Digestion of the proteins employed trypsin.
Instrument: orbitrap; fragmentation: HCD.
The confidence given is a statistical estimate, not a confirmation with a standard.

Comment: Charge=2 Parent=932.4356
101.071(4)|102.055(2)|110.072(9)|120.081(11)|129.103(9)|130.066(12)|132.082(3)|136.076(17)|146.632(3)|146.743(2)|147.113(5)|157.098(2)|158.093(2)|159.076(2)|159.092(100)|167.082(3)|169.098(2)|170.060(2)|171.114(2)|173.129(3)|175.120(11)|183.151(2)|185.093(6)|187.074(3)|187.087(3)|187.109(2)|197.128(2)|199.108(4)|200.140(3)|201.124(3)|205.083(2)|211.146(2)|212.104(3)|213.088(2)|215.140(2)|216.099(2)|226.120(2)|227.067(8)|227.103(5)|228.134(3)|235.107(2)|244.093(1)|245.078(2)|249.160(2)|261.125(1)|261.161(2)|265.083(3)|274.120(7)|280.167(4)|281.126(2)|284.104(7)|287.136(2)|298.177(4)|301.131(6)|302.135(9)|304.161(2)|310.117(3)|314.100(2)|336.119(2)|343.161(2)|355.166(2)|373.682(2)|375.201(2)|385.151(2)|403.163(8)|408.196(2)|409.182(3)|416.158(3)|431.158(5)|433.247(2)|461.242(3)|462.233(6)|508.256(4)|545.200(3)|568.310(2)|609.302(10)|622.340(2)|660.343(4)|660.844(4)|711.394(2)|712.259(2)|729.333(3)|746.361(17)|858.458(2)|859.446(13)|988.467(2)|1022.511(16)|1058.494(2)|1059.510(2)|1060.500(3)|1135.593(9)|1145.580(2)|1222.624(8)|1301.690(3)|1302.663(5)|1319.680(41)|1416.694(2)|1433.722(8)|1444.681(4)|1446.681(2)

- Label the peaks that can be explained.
  y1 +R 175.120; y2 +E 304.161; y3 +A 375.201; y4 +S 462.233; y5 +F 609.302; y6 +H 746.361; y7 +L 859.446; y8 +Y 1022.511; y9 +L 1135.593; y10 +S 1222.624; y11 +P 1319.680; y11²⁺ 660.343; y12 +N 1433.722; b2 +[+42.0106]-SD 245.078; b3 +W 431.158; b4 +N 545.200; y1-NH3 158.093; y2-NH3 287.136; y6-NH3 729.333; y11-NH3 1302.663; y12-NH3 1416.694; b2-H2O 227.067; b6-NH3 712.259; a1 102.055; a3 403.163; internal PS-CO 157.098; internal SA 159.076; internal PS-H2O 167.082; internal SL-CO 173.129; internal PS 185.093; internal SL 201.124; internal NP 212.104; internal FS 235.107; internal PSL-H2O 280.167; internal PSL 298.177; internal WN 301.131; internal DWN 416.158; internal PSLY 461.242; imm(H) 110.072; imm(F) 120.081; imm(Y) 136.076; imm(W) 159.092; y11²⁺ 13C 660.844

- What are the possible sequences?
  - [+42.0106]-SDWNPSLYLHFSAER, almost certain, 99%

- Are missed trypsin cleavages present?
  No.